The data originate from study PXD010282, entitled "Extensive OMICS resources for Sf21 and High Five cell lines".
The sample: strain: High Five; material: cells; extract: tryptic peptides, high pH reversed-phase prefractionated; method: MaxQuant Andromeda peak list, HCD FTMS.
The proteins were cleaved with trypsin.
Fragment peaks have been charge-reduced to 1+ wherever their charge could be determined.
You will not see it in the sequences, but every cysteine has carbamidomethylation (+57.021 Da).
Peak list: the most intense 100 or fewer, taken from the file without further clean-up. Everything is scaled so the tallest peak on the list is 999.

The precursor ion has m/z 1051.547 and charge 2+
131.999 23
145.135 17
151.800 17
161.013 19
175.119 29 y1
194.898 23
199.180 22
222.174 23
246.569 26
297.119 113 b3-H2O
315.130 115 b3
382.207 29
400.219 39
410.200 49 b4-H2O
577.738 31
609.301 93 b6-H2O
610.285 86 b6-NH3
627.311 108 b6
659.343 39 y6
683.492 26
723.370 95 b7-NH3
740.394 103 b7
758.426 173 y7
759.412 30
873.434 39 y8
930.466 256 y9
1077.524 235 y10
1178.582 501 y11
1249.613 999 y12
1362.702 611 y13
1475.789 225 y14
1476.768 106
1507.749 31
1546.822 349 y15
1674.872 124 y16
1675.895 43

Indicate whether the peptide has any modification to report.
No modifications to list.

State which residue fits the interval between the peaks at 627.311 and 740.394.
The interval measures 113.083 and matches leucine or isoleucine (L/I), residue mass 113.084.

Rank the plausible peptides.
EANLQALIATFGDVNAAVER, probability 99%

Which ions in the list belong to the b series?
b3, b6 and b7.

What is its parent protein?
Ubiquilin-4 (LOC118273975, A0A9R0DBW1, Spodoptera frugiperda), residues 504 to 523 (other genes whose proteins hold it: 2).